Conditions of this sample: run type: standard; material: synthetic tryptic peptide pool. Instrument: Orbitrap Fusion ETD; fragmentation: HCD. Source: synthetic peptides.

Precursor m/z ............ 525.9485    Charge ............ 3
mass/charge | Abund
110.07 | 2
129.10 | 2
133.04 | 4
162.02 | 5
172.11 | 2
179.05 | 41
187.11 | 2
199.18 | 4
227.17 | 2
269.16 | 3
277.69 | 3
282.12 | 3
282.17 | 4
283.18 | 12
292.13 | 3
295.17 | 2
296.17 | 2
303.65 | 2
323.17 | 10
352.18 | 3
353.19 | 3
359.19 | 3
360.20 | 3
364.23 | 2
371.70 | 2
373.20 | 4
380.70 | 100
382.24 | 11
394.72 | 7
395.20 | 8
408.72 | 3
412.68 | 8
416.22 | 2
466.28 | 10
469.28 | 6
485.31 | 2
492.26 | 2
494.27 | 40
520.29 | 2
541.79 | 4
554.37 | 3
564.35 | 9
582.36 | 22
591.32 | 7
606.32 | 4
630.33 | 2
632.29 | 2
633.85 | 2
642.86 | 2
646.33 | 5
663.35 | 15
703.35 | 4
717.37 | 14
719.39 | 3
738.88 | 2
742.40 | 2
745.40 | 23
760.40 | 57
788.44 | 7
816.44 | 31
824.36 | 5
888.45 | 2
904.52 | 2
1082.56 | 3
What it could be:
#1 VSGHLPPGAPGKVSIC[Carbamidomethyl] 99%
PTMs: carbamidomethylation on C16 | Theoretical neutral mass: 1574.8239 Da | Error: -0.1 ppm | Share of listed intensity explained: 80% | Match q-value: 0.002 | Neutral mass: 1574.824 Da | Termini: one end was not made by the enzyme | Residues the ladder does not order: G3-L5, K12-S14
Ion assignments: y1 at 179.05, y2 at 292.13, y5 at 606.32, y6 at 663.35, y7 at 760.40, y7++ at 380.70, y8++ at 416.22, y9 at 888.45, y11 at 1082.56, y11++ at 541.79, y15++ at 738.88, b2 at 187.11, b5 at 494.27, b6 at 591.32, b6++ at 296.17, b8 at 745.40, b8++ at 373.20, b9 at 816.44, b9++ at 408.72, b14++ at 642.86, y6-NH3 at 646.33, y6-H2O++ at 323.17, y7-H2O at 742.40, y7-H2O++ at 371.70, b14-H2O++ at 633.85, a5 at 466.28, a9 at 788.44, internal SGH at 282.12, internal PGK at 283.18, internal PGKV at 382.24, internal SGHL at 395.20, internal PGKVS at 469.28, internal PGKVSI at 582.36, Imm-H at 110.07, Imm-C(cam) at 133.04